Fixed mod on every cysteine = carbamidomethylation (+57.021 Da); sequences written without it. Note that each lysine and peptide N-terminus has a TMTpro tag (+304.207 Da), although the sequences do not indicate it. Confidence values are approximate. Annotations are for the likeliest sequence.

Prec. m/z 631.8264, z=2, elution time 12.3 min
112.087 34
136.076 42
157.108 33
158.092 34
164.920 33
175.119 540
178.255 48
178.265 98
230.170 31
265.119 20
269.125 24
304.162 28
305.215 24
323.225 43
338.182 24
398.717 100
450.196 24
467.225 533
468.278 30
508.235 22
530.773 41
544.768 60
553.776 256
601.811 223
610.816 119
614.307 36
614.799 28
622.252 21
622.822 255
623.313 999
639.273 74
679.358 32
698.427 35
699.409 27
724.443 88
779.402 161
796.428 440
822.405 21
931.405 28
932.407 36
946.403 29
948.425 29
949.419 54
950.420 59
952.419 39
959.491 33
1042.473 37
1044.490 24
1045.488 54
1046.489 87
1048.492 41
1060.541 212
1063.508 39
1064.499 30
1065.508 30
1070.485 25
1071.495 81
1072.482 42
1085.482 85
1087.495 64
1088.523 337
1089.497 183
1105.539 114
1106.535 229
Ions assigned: imm R-NH3 = 112.087, imm Y = 136.076, y1-H2O = 157.108, y1-NH3 = 158.092, y1 = 175.119, y2 = 304.162, cleaved tag = 305.215, b4++ = 398.717, y3-NH3 = 450.196, y3 = 467.225, b1 = 468.278, b6++ = 544.768, y5-NH3 = 622.252, precursor-H2O++ = 622.822, precursor-NH3++ = 623.313, y5 = 639.273, b4-NH3 = 779.402, b4 = 796.428, b5 = 959.491
Peptide candidates:
1. YRGDYER - very strong
Modified residues: only the fixed ones
Calculated mass: 1261.6376 Da
Precursor mass error: +0.5 ppm
Bond coverage: 5 of 6

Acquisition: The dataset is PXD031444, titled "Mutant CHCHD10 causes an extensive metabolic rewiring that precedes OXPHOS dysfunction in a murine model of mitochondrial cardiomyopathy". The sample was obtained from Mus musculus. Experimental condition: material: heart. Proteins were proteolysed with trypsin. Acquisition details: instrument Orbitrap Fusion Lumos, fragmentation HCD.